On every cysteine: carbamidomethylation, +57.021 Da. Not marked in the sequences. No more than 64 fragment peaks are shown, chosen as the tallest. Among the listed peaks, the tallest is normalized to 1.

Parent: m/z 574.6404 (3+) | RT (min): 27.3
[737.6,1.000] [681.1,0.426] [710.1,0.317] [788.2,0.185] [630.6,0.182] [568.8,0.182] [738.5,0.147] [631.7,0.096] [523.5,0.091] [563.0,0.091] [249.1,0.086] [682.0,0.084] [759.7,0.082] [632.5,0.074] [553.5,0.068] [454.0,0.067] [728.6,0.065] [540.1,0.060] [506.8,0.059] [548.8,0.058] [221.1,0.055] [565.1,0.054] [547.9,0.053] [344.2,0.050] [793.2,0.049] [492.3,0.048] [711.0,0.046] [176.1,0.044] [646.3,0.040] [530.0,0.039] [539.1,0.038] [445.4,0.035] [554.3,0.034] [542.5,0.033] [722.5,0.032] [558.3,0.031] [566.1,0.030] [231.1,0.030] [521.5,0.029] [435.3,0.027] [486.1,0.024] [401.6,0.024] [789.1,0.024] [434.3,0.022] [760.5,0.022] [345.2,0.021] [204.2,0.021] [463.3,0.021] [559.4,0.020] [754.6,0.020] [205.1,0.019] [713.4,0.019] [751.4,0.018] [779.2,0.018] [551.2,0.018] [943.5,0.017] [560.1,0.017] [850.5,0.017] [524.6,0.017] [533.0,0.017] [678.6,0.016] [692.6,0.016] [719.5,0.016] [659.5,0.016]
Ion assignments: 204.2 (y2) | 221.1 (a2) | 231.1 (b2-H2O) | 249.1 (b2) | 344.2 (b3-H2O) | 434.3 (y4) | 463.3 (b4) | 523.5 (y10(2+)) | 558.3 (b5-H2O) | 568.8 (precursor-H2O(3+)) | 630.6 (y12(2+)) | 646.3 (y6) | 681.1 (y13(2+)) | 737.6 (y14(2+)) | 759.7 (b14(2+)) | 788.2 (y15(2+) or b15(2+))
Putative peptide: FTLTITGVSRPDTEGK
Assignment confidence: 99%
Modifications: none; Formula: C75H124N20O26; Calculated monoisotopic mass: 1720.8996 Da; Matched intensity: 54%; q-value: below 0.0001; Species: Eubacterium limosum; Order taken from the database: F1-T2, I5-T6, G7-R10, P11-D12, T13-E14, G15-K16

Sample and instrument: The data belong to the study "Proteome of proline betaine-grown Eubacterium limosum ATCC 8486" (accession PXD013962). Biological source: Eubacterium limosum. Sample details: strain: ATCC 8486; material: cells; medium: defined medium with 50 mM proline betaine; treatment: growth substrate proline betaine. Digestion of the proteins employed trypsin. The peptides were measured on Orbitrap Fusion. The fragment scans are low resolution (about ±0.5 m/z).